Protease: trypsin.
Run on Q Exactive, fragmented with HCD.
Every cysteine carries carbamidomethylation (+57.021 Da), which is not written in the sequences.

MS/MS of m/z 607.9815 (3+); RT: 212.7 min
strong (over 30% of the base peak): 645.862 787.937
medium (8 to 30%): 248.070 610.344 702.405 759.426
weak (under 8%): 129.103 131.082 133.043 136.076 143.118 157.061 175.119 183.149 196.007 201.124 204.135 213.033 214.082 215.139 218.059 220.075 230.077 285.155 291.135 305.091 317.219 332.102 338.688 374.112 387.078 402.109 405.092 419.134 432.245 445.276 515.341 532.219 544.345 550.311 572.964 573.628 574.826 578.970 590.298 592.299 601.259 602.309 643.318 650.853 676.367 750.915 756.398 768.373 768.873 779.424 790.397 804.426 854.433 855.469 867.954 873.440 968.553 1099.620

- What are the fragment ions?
  175.119 y1
515.341 y4
574.826 y9^2
610.344 y10^2
645.862 y11^2
702.405 y12^2
759.426 y13^2
787.937 y14^2
867.954 y15^2
578.970 y15^3
248.070 b2
305.091 b3
419.134 b4
532.219 b5
756.398 y6-17
855.469 y7-17
968.553 y8-17
750.915 y13-17^2
779.424 y14-17^2
402.109 b4-17
220.075 a2
602.309 prec-17^3
218.059 internal CG
285.155 internal GNL
332.102 internal CGN
133.043 immonium C(cam)
136.076 immonium Y

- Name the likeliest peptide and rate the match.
  SCGNLAAYLVEEALRR
Chance of being right: 99%